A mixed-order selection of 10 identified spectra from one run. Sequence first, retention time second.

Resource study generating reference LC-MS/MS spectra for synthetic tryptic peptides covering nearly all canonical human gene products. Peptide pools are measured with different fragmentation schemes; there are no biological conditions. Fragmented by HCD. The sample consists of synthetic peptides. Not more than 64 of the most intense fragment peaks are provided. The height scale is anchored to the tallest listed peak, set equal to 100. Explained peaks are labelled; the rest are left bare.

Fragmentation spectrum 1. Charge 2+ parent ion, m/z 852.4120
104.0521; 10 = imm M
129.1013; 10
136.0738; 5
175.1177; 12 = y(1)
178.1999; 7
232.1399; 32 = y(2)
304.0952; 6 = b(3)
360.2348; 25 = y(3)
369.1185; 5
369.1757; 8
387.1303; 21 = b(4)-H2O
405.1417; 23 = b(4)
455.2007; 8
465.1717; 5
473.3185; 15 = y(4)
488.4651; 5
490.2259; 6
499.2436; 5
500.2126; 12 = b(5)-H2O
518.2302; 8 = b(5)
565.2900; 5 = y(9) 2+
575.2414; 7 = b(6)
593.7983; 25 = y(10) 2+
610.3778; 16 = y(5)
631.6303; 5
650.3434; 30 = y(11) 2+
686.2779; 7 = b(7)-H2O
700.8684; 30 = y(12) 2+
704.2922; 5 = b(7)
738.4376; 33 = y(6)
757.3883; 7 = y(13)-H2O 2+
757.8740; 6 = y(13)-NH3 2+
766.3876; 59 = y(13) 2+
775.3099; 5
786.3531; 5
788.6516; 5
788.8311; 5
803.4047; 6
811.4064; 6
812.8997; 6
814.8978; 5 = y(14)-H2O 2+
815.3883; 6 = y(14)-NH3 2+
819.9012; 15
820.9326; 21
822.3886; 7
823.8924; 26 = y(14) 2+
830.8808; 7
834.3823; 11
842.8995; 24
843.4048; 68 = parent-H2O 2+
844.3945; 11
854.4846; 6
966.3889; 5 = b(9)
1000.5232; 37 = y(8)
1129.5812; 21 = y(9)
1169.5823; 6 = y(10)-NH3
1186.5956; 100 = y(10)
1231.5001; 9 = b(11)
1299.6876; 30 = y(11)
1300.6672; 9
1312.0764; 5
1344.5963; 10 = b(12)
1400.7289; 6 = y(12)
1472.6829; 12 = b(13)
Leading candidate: GDMTLGEFDQHLKGR - 0.99
RT: 32.7 min

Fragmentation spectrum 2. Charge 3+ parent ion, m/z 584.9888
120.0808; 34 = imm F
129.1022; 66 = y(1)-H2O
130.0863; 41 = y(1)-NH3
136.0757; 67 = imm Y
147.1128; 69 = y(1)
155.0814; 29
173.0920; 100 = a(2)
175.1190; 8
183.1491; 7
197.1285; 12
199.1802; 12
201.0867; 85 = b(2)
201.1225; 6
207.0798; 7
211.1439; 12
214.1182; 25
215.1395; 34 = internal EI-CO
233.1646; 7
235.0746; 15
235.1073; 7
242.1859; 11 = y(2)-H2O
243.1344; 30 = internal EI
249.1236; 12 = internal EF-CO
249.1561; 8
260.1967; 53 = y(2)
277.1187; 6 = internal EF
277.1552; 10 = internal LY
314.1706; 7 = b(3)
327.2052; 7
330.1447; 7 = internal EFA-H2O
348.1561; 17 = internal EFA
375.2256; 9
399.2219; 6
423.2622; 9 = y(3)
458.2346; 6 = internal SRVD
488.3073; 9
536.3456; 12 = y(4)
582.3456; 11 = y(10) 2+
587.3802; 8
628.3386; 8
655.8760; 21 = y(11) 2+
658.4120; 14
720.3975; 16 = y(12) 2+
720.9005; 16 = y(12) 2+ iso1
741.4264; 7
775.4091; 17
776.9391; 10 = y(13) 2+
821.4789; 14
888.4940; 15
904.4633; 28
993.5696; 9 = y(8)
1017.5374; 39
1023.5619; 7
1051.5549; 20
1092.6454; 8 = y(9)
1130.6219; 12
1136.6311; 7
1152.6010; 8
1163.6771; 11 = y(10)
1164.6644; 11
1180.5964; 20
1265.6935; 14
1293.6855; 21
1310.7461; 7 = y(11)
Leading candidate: AEIEFAVSRVDLYIK - 0.99
RT: 46.7 min

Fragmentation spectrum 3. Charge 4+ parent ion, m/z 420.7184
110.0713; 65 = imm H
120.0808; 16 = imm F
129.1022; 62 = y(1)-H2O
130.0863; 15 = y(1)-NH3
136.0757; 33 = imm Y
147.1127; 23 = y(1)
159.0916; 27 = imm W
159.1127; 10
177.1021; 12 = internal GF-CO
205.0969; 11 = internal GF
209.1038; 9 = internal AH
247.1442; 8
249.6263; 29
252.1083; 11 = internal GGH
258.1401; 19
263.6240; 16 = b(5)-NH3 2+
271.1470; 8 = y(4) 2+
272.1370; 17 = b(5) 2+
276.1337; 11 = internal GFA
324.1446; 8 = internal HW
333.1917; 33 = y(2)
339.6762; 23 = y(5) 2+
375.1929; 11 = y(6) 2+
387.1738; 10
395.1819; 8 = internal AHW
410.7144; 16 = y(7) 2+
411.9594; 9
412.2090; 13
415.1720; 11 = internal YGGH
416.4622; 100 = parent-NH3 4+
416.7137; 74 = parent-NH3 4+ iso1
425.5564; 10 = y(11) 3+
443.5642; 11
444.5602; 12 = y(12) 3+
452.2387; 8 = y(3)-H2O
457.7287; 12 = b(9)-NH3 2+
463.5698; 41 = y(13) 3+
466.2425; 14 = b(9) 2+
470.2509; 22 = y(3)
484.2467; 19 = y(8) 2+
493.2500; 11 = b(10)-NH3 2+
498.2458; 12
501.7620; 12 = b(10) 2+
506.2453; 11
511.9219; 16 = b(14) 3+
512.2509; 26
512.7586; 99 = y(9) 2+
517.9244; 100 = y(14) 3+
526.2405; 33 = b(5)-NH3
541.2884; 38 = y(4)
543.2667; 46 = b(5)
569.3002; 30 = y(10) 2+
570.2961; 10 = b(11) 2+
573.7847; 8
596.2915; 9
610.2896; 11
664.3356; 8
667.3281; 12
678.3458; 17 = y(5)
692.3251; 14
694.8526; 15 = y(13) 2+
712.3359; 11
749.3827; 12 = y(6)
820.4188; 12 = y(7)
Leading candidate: KYGGHIGFAAHAHWK - 0.99
RT: 21.0 min

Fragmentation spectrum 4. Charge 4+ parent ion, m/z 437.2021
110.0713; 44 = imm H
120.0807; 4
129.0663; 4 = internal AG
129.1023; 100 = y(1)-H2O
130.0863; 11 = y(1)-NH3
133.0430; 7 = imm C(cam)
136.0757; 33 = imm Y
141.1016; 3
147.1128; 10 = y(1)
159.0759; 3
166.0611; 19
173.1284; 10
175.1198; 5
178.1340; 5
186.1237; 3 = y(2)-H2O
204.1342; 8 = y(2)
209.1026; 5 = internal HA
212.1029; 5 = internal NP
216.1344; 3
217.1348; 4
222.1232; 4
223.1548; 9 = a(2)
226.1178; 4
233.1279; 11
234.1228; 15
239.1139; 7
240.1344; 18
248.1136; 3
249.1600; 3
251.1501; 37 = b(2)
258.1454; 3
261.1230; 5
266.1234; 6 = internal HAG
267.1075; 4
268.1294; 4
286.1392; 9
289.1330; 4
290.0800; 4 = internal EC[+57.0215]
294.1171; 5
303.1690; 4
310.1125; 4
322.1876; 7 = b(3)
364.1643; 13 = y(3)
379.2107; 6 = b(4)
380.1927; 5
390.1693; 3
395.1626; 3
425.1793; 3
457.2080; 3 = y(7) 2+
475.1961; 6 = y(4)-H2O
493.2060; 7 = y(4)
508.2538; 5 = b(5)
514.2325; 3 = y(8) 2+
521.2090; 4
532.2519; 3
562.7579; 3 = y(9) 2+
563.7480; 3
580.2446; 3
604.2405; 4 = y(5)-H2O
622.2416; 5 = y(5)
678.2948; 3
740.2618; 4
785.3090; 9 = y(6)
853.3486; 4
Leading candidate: IHAGENPNKYEEC[+57.0215]GK - 0.99
RT: 14.4 min

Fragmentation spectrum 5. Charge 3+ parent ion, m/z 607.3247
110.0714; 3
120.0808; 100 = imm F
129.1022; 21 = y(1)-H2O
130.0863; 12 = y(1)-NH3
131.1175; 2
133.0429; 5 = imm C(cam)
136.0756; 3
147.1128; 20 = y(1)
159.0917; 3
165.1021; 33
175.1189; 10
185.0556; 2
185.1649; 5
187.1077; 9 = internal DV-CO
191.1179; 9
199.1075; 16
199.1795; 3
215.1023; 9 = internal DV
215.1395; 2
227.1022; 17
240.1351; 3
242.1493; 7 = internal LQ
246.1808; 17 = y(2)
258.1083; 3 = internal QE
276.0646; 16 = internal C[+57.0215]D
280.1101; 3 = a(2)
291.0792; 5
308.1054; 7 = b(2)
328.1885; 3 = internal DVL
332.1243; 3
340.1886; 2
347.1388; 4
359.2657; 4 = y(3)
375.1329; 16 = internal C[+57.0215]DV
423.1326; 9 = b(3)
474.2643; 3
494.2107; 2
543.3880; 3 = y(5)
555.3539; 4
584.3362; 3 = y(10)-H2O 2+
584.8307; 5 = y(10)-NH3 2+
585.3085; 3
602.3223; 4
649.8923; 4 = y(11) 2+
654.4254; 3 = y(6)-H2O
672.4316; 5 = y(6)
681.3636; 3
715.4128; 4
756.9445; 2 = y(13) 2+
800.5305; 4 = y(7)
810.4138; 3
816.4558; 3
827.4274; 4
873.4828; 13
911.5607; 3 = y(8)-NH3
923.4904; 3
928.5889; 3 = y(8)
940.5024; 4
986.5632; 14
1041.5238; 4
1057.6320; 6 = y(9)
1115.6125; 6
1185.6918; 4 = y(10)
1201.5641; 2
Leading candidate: FC[+57.0215]DVLQEQKEALIVK - 0.99
RT: 37.5 min

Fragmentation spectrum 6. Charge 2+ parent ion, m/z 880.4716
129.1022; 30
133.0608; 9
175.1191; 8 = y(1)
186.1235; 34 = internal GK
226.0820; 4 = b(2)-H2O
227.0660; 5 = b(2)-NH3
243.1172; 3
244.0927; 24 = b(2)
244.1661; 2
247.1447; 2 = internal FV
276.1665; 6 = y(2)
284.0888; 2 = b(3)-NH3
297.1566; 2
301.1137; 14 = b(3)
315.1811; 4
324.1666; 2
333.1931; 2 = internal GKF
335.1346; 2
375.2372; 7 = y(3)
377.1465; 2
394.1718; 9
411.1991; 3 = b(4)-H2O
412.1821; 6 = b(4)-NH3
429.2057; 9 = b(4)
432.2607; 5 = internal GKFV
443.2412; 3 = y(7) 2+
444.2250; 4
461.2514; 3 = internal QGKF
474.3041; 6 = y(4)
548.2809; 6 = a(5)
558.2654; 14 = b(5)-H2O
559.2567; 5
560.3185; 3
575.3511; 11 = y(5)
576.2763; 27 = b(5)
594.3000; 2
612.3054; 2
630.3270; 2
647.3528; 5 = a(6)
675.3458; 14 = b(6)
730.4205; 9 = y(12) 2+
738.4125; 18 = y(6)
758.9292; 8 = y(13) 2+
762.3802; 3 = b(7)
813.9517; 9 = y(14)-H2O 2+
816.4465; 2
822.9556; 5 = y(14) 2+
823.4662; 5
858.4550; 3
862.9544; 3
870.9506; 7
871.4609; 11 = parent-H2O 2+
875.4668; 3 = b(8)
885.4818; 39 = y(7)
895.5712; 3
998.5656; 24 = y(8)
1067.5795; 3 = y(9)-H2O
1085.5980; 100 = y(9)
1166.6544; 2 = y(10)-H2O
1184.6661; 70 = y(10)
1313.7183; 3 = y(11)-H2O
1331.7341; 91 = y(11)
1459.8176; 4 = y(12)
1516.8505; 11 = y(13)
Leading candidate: DQGKFVSLFYTVVTR - 0.99
RT: 52.5 min

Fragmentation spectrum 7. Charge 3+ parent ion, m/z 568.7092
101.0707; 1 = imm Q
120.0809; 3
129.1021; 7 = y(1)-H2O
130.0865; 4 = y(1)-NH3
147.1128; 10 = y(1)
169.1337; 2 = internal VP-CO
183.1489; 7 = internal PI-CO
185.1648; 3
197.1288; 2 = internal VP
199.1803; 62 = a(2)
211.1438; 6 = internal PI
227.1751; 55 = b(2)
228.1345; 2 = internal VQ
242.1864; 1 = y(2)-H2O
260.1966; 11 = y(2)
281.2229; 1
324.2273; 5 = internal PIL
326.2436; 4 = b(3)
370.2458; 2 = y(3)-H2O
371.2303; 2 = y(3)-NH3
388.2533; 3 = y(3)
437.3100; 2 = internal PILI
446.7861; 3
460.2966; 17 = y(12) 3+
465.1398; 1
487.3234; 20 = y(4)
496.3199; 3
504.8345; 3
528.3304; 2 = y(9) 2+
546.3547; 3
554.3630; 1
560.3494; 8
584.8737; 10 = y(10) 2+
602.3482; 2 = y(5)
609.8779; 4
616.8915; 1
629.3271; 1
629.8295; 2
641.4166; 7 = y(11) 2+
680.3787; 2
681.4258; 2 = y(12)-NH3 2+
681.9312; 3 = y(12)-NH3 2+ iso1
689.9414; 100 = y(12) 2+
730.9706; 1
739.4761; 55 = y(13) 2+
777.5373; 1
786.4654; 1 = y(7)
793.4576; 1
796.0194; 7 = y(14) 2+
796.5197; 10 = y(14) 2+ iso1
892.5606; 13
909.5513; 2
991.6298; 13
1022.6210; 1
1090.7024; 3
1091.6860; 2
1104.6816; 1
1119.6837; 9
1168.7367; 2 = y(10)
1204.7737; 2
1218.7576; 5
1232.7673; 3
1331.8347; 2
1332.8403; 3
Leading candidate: IIVPILIRIADVQIK - 0.99
RT: 58.3 min

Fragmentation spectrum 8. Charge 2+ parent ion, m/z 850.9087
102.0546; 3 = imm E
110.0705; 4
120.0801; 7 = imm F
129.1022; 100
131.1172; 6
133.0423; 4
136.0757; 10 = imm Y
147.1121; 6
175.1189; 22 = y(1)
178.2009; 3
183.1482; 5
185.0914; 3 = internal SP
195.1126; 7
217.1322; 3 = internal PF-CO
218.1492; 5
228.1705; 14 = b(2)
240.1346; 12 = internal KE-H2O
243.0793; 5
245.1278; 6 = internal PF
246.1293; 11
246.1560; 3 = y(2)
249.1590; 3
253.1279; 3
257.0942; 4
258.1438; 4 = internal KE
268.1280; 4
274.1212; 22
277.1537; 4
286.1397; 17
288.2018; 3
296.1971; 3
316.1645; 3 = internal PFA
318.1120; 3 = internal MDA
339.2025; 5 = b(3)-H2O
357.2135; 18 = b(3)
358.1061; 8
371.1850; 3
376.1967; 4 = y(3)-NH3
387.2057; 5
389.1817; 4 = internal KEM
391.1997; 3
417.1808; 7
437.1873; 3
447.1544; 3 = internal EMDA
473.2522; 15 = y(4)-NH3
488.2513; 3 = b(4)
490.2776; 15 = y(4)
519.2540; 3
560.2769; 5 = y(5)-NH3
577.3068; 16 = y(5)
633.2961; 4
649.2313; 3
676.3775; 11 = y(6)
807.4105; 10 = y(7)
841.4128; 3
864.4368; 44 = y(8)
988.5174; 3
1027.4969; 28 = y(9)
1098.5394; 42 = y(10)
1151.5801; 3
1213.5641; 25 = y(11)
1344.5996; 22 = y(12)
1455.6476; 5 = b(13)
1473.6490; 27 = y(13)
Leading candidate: VKEMDAYGMVSPFAR - 0.99
RT: 38.9 min

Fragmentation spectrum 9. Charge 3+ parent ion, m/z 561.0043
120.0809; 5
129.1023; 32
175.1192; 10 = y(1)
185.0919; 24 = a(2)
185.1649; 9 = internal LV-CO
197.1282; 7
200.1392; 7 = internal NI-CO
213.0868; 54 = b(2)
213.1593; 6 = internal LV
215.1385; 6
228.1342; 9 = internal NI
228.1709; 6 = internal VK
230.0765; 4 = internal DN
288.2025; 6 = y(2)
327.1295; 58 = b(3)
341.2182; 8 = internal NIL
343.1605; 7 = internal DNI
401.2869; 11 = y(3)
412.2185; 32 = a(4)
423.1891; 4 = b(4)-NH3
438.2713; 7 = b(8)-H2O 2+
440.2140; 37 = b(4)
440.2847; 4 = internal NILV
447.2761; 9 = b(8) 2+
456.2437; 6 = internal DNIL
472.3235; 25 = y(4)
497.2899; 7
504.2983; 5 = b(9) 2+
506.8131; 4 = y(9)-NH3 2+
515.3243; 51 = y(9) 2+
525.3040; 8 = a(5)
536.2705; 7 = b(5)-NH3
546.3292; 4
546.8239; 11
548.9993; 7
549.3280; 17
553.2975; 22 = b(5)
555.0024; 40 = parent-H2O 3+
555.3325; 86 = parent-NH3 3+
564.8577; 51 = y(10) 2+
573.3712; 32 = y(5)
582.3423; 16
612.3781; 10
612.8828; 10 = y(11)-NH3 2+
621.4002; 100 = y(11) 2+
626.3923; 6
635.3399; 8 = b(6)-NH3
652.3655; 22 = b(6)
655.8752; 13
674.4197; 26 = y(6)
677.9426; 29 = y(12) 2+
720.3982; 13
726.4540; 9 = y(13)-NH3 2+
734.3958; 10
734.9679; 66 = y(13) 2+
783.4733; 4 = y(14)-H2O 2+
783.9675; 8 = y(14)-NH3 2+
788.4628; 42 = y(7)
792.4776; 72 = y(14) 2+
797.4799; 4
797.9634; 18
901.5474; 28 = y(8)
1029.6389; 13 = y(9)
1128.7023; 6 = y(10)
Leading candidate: PDNILVKLNTTAILR - 0.99
RT: 45.9 min

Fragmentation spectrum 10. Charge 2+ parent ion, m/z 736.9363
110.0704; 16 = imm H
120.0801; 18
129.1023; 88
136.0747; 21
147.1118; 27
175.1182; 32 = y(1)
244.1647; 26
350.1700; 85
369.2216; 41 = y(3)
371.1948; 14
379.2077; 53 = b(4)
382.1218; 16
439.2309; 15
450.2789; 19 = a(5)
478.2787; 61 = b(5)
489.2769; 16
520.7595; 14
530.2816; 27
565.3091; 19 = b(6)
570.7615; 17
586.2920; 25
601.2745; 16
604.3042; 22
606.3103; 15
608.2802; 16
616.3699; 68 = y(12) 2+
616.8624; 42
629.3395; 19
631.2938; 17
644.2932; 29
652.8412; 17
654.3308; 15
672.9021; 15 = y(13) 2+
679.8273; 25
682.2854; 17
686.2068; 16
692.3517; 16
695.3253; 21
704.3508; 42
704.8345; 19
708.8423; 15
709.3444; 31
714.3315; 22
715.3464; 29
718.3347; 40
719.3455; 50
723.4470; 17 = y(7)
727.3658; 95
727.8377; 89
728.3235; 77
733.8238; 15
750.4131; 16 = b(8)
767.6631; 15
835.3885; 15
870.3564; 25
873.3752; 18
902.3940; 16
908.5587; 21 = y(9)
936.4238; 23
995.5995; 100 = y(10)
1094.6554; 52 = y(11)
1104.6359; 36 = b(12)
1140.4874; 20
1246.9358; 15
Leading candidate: AGLHVSGKLLGAPPR - 0.99
RT: 28.6 min